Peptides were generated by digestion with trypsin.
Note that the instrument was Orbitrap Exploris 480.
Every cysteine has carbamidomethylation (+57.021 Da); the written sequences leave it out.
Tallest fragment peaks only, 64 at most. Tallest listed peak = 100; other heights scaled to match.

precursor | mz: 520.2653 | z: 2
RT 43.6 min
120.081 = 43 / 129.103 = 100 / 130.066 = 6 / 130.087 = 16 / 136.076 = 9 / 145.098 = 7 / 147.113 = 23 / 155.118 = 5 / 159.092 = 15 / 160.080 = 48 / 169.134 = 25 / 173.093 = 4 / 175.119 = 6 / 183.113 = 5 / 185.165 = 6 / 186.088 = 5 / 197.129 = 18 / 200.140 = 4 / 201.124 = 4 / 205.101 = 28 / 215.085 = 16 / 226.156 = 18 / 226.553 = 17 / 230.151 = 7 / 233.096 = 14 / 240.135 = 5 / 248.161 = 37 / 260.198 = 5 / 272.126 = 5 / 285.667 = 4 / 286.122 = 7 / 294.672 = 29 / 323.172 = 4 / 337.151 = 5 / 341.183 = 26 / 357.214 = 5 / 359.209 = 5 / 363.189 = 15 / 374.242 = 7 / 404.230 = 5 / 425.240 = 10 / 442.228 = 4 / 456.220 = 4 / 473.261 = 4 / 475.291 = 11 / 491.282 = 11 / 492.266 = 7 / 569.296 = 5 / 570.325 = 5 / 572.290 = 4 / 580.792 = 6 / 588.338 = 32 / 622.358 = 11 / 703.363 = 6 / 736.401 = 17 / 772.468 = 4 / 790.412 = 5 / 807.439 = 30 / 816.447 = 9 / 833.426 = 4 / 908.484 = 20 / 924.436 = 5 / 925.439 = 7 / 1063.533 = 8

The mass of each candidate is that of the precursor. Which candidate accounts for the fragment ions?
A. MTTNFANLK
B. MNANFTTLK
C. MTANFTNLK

Result: C, MTANFTNLK.

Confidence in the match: firm, 99%
What each peak is: 120.081 imm. F | 129.103 y1-18 | 130.087 y1-17 | 147.113 y1 | 205.101 a2 | 215.085 b2-18 | 233.096 b2 | 260.198 y2 | 286.122 b3-18 | 357.214 y3-17 | 374.242 y3 | 475.291 y4 | 622.358 y5 | 736.401 y6 | 790.412 y7-17 | 807.439 y7 | 908.484 y8